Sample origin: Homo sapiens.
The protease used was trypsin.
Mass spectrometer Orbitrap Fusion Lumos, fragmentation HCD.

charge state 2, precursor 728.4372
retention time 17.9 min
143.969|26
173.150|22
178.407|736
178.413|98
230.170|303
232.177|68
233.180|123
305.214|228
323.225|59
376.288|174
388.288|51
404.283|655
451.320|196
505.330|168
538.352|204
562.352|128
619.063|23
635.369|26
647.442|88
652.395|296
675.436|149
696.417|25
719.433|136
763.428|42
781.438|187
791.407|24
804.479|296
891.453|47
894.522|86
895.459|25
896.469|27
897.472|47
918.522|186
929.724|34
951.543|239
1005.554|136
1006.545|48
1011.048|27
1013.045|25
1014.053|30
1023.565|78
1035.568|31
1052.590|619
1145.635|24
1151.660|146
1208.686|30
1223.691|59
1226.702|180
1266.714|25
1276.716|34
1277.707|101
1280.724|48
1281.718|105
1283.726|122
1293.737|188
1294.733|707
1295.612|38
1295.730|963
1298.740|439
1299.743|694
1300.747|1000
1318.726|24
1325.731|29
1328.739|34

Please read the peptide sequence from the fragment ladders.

The precursor is at m/z 728.4372, its charge is 2+, and its neutral mass is 1454.860 Da.

y ladder (C-terminus first), start = water + proton (19.018):
y1 451.320: +432.302 = K(+304.21)
y2 538.352: +87.032 = S
y3 652.395: +114.043 = N
y4 781.438: +129.043 = E
y5 894.522: +113.084 = L/I
y6 951.543: +57.021 = G
y7 1052.590: +101.047 = T
End of the y ladder to MH+: 403.28 = V with the terminal +304.21

b ions, from the N-terminus, starting at a proton (1.007):
b1 404.283: +403.276 = V with the terminal +304.21
b2 505.330: +101.047 = T
b3 562.352: +57.022 = G
b4 675.436: +113.084 = L/I
b5 804.479: +129.043 = E
b6 918.522: +114.043 = N
b7 1005.554: +87.032 = S
Last b ion to whole peptide (MH+, less water): 432.30 = K(+304.21)

Record: peptide (+304.21)-VTGLENSK(+304.21), matched; mass 1454.859 Da, calculated. These steps cannot tell L from I.

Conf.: 0.99
Explained peaks:
mz,ion
451.320,y1 +K(+304.21)
538.352,y2 +S
652.395,y3 +N
781.438,y4 +E
894.522,y5 +L
951.543,y6 +G
1052.590,y7 +T
404.283,b1 +(+304.21)-V
505.330,b2 +T
562.352,b3 +G
675.436,b4 +L
804.479,b5 +E
918.522,b6 +N
1005.554,b7 +S
635.369,y3-17
763.428,y4-18
1035.568,y7-17
376.288,a1
647.442,a4
719.433,p-18(2+)
305.214,cleaved tag